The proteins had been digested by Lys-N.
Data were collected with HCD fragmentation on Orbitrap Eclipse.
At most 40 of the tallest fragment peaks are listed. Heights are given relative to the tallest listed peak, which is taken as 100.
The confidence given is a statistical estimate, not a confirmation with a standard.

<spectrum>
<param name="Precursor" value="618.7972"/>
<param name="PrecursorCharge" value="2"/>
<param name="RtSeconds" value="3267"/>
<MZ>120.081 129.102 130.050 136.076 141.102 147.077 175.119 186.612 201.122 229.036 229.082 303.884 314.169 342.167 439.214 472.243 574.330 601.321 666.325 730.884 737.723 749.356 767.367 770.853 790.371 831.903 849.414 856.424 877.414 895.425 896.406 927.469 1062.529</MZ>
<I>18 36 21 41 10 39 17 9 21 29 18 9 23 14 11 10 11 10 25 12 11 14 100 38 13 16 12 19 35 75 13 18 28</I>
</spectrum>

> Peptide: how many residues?
Residue count: 10.

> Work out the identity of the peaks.
- y1 +Q, 147.077
- y5, 666.325
- y6 +T, 767.367
- y7 +Q, 895.425
- b2 +(+42.01)-AD, 229.082
- b3 +I, 342.167
- b7, 856.424
- b8 +A, 927.469
- y1-NH3, 130.050
- y6-H2O, 749.356
- y7-H2O, 877.414
- y7-H2O++, 439.214
- a3, 314.169
- int. IQTE, 472.243
- imm(Y), 136.076

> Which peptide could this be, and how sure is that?
  (+42.01)-ADIQTERAYQ - confident

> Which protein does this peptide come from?
Small ribosomal subunit protein uS17 (RPS11, P62280), residues 2 to 11.

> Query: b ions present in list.
b2, b3, b7 and b8.

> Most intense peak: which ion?
At m/z 767.367: y6, corresponding to the last 6 residues (TERAYQ), charge 1+.